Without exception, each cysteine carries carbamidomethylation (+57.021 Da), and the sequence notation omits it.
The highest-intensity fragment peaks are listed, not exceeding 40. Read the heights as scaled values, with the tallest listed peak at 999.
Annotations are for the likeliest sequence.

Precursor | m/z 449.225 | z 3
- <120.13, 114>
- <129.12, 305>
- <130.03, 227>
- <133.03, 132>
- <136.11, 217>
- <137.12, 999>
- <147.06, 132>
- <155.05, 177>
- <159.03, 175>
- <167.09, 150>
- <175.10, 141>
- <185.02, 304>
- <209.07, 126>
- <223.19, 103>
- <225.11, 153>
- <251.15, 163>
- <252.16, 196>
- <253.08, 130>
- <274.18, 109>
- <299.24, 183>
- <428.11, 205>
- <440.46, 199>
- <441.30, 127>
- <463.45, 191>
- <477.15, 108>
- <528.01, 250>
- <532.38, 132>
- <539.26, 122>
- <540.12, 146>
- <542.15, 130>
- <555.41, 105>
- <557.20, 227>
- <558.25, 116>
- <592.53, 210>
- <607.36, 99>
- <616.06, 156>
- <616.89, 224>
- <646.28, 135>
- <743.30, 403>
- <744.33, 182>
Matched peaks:
y1 +R[Label:13C(6)15N(4)]	185.02
y2 +N	299.24
y3 +E	428.11
y4 +E	557.20
y5 +W	743.30
y9++	616.89
y1-H2O	167.09
imm. W	159.03
y5 M+1	744.33
Match: LK[Label:13C(6)15N(2)]ESHWEENR[Label:13C(6)15N(4)], probability 0.99
Intensity explained: 27%
Bonds covered: 6 of 9
From protein: Protein SCAF11 (SCAF11, Q99590)
Residues the ladder does not order: K2-H5

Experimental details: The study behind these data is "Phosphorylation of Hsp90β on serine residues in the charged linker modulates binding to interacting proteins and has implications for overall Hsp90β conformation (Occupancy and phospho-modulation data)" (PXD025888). Biological source: Homo sapiens. Spectrometer: Orbitrap Fusion. Fragment m/z values are accurate only to about 0.5.